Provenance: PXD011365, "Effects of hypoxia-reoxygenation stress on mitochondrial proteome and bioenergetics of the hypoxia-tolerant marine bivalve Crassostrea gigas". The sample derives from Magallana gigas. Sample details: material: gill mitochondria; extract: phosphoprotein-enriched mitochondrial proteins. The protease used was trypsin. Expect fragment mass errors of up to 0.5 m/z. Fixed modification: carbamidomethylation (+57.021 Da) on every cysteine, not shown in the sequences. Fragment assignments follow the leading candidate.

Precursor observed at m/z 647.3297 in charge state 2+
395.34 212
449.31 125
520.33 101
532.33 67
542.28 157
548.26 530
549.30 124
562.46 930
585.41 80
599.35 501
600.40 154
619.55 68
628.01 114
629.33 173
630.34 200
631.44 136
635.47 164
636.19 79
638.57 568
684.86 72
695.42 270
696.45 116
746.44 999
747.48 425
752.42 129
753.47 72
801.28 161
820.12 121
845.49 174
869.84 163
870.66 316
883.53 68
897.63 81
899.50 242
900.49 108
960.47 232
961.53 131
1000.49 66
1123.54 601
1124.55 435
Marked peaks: 395.34 y3+ | 542.28 y4+ | 599.35 y5+ | 746.44 y6+ | 845.49 y7+ | 960.47 y8+ | 1123.54 y9+ | 562.46 y9++ | 449.31 b4+ | 548.26 b5+ | 695.42 b6+ | 752.42 b7+ | 899.50 b8+ | 1000.49 b9+ | 520.33 a5+ | 638.57 parent-H2O++ | 549.30 b5+ isotope | 600.40 y5+ isotope | 696.45 b6+ isotope | 747.48 y6+ isotope | 753.47 b7+ isotope | 900.49 b8+ isotope | 961.53 y8+ isotope | 1124.55 y9+ isotope
Top candidate: AVYDVFGFTFK, almost certain, 99%
PTMs: none
Molecular formula: C65H88N12O16
Precursor error: +0.6 ppm
Share of listed intensity explained: 78%
Bond coverage: 8 of 10
Residues whose order the peaks leave open: A1-V2, F10-K11